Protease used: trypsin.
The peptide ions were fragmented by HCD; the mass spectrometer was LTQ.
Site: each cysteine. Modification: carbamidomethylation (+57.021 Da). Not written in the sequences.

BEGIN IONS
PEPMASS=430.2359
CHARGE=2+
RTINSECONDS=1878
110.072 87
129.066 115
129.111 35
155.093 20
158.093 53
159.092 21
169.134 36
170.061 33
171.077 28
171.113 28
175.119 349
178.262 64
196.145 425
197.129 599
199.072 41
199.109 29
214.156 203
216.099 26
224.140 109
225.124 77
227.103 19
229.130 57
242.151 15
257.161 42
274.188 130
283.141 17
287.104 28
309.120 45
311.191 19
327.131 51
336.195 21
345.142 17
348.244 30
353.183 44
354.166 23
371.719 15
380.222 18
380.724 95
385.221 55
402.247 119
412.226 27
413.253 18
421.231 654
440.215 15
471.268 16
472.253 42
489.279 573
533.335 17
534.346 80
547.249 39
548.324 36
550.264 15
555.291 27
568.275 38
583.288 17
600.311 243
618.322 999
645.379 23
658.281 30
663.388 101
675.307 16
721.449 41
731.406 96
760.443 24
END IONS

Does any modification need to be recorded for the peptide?
No modification to report.

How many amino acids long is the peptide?
7 residues in total.

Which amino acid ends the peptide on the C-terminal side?
Arginine [R].

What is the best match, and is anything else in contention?
QIESQVR, probability 99%

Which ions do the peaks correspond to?
y5 at 618.322, precursor-18^2+ at 421.231, y4 at 489.279, y1 at 175.119, y5-18 at 600.311, a2 at 214.156, y2 at 274.188, y3 at 402.247, b2-18 at 224.140, y6 at 731.406, b2-17 at 225.124, y3-17 at 385.221, y1-17 at 158.093, ESQ-18 internal at 327.131, b3-18 at 353.183, y2-17 at 257.161, y4-17 at 472.253, b5-18 at 568.275, SQ internal at 216.099, b3-17 at 354.166, ESQ internal at 345.142, y4-18 at 471.268, b4-18 at 440.215, b2 at 242.151

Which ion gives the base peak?
m/z: 618.322 | Ion: y5 | Description: the last 5 residues (ESQVR), charge 1+

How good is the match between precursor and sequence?
Against the calculated m/z of 430.2352, the error is +1.5 ppm.